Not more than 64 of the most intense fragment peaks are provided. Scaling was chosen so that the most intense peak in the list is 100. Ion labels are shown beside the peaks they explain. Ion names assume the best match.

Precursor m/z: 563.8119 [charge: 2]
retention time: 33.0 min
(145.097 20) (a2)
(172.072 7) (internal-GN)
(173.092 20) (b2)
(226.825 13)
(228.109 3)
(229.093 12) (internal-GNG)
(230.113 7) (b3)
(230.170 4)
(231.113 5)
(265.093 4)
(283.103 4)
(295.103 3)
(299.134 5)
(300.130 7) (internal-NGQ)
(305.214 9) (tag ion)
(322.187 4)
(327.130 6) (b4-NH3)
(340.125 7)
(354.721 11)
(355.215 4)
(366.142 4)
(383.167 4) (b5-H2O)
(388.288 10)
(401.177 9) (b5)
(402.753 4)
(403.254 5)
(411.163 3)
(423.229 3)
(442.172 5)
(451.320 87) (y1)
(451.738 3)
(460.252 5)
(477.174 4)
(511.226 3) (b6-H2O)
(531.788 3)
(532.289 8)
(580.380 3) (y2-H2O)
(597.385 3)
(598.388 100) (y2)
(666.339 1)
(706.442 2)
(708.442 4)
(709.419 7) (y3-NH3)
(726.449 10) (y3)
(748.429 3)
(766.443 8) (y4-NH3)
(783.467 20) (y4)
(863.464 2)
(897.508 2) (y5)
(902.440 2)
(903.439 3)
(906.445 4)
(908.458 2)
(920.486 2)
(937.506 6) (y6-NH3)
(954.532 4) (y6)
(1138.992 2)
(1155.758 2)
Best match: TAGNGQFK[TMTpro]
Confidence in the match: firm, 99%
Formula: C43[13C]7H80N12[15N]2O15
Theoretical neutral mass: 1125.6103 Da
Precursor mass error: -0.9 ppm
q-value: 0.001

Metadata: Enzyme: trypsin. MS/MS acquired on Orbitrap Fusion Lumos.